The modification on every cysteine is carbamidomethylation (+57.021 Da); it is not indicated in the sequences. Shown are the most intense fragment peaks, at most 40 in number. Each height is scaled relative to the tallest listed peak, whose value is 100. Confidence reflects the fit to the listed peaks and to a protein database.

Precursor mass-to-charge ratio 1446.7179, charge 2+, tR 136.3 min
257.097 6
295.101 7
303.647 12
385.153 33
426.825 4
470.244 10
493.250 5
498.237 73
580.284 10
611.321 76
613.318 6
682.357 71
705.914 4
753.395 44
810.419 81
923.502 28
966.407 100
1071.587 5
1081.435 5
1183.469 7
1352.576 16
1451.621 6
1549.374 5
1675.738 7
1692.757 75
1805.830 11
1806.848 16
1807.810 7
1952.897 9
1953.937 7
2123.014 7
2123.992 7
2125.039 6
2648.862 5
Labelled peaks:
966.41	y8
810.42	b8-NH3
611.32	b5-NH3
1692.76	y16
498.24	b4-NH3
682.36	b6-NH3
753.40	b7-NH3
385.15	b3-NH3
923.50	b9-NH3
1352.58	y12
1806.85	y17 M+1
1805.83	y17
580.28	y5
1952.90	y18
1675.74	y16-NH3
2123.01	y20
493.25	y4
1081.44	y9
Likeliest peptide: CLQILAAGLFLPGSVGITDPCESGNFR - 0.90
Modifications: only the fixed ones | Elemental formula: C127H202N34O39S2 | Calculated monoisotopic mass: 2891.4310 Da | Precursor mass error: -3.4 ppm | Matched intensity: 86% | Bonds covered: 9 of 26 | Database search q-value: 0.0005 | Species: Homo sapiens | Precursor neutral mass: 2891.421 Da

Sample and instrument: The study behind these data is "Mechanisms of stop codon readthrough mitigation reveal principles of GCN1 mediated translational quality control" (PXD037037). The study's record names Caenorhabditis elegans and Homo sapiens. Proteins were digested with trypsin. Tandem mass spectra were obtained on Q Exactive HF by means of HCD fragmentation.